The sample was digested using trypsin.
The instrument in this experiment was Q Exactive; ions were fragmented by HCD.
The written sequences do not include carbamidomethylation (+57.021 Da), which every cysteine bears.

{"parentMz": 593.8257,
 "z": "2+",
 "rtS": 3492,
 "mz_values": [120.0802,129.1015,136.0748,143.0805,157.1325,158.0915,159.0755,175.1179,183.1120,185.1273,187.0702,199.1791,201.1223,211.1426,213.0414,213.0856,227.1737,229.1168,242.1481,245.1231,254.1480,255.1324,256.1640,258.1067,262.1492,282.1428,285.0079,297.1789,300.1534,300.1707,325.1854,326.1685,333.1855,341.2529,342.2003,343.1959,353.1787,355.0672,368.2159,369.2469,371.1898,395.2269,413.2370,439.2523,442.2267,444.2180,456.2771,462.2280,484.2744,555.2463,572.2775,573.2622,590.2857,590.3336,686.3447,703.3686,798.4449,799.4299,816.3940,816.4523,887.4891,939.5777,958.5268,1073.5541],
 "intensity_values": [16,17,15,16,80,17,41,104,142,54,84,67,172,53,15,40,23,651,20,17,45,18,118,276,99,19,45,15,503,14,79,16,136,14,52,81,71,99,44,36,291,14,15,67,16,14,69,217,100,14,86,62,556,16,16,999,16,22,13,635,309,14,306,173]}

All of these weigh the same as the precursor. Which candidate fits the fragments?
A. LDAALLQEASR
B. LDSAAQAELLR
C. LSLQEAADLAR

A, sequence LDAALLQEASR. Count of matched b and y ions: 14 for A, 4 for B and 3 for C.

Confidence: 99%
Ions assigned:
703.37,y6
229.12,b2
816.45,y7
590.29,y5
300.15,b3
887.49,y8
958.53,y9
371.19,b4
258.11,internal QE
462.23,y4
1073.55,y10
201.12,a2
333.19,y3
256.16,internal AAL
175.12,y1
484.27,b5
262.15,y2
572.28,y5-18
187.07,internal DA
343.20,a4
157.13,internal AL-28
353.18,b4-18
456.28,a5
199.18,internal LL-28
573.26,y5-17
185.13,internal AL
159.08,internal AS
369.25,internal AALL
227.17,internal LL
799.43,y7-17
242.15,internal LQ
282.14,b3-18
158.09,y1-17
245.12,y2-17
798.44,y7-18
442.23,internal LQEA
686.34,y6-17
143.08,internal AA
444.22,y4-18